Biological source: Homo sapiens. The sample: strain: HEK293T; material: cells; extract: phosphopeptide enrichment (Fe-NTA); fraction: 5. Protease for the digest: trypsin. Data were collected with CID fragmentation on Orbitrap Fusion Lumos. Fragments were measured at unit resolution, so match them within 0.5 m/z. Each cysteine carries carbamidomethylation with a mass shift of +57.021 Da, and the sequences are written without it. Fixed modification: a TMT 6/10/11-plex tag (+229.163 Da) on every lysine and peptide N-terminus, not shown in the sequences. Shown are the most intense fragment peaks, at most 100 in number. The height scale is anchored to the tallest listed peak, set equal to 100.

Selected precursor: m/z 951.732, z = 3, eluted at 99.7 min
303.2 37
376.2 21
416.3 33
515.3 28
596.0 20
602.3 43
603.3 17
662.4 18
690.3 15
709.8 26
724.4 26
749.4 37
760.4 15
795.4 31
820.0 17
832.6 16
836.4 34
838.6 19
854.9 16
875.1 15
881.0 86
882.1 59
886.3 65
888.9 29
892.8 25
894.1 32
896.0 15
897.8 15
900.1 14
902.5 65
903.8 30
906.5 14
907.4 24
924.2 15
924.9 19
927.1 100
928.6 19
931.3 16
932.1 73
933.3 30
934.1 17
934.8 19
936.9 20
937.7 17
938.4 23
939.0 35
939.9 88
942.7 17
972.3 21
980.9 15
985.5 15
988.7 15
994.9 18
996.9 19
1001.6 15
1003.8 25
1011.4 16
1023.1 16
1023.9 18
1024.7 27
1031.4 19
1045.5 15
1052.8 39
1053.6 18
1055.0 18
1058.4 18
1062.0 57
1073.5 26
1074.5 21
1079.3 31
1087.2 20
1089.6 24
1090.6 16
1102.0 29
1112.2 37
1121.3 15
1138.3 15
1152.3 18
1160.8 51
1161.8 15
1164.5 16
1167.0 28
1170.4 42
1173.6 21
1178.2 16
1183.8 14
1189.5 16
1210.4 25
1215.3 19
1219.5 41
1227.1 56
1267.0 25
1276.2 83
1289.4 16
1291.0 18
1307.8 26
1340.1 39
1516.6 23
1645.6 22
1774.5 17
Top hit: FSFLAS(+79.97)DT(+79.97)EEEEENSSM(+15.99)VLGAR
P(correct): 90%
PTMs: phosphorylation on S6, phosphorylation on T8 and oxidation on M17 | Calculated mass: 2852.1704 Da | Intensity explained: 26% | Bonds covered: 13 of 21 | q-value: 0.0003 | Taxon: Homo sapiens | Precursor neutral mass: 2852.174 Da | Order taken from the database: F1-L4, S6-D7, T8-E10, E13-N14, G20-A21
Ions assigned: b19^2 (1276.2), b19-H3PO4^2 (1227.1), b17^2 or b18-H3PO4^2 (1170.4), b18^2 (1219.5), b15^2 (1052.8), b21^2 (1340.1), y3 (303.2), y7 (749.4), y8 (836.4), y4 (416.3), b5 (795.4), y10 (1079.3), y15^2 (888.9), y5 (515.3), b4 (724.4), b19-H2O^2 (1267.0), b10 (1516.6), b11 (1645.6), y6 (662.4), b21-H3PO4^2 (1291.0), y17-H3PO4^2 (980.9)